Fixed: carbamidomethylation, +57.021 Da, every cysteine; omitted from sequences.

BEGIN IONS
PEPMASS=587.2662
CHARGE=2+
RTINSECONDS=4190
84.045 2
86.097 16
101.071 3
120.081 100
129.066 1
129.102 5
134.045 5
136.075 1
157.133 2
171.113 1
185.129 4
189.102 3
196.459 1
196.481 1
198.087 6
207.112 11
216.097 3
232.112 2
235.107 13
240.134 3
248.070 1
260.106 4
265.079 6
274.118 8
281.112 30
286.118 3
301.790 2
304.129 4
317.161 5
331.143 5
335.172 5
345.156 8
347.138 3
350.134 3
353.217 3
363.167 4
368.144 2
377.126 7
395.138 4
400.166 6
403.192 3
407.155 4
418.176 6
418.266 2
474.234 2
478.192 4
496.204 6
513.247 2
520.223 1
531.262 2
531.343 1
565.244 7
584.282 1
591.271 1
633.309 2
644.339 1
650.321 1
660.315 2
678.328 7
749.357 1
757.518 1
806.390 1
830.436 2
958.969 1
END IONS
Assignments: 86.097 imm(L/I); 101.071 internal AG-28; 120.081 imm(F); 129.066 internal AG; 134.045 y1; 157.133 internal AL-28; 171.113 internal VA; 185.129 internal AL; 198.087 internal AGS-18; 207.112 a2; 216.097 internal AGS; 232.112 internal CV-28; 235.107 b2; 248.070 internal SC; 260.106 internal CV; 281.112 y2; 331.143 internal CVA; 347.138 internal SCV; 350.134 y3-18; 363.167 internal AGSF; 368.144 y3; 377.126 b3-18; 395.138 b3; 407.155 y4-18; 418.176 internal SCVA; 478.192 y5-18; 496.204 y5; 565.244 b5; 591.271 y6-18; 660.315 b6-18; 678.328 b6; 749.357 b7; 806.390 b8
Matches:
1) FSCVALAGSFD | very high, 99%
Elemental formula: C52H76N12O17S; Calculated monoisotopic mass: 1172.5172 Da; Error: +0.5 ppm; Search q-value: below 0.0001; Protein: Ubiquitin carboxyl-terminal hydrolase (SMACR_00977, A0A8S8ZP99); Protein positions: 243-253; Observed mass: 1172.518 Da; Stretches of unproven order: F1-S2, V4-A5

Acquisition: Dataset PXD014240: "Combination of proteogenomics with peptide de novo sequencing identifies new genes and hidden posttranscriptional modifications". The analysed material came from Sordaria macrospora. The digestion used trypsin.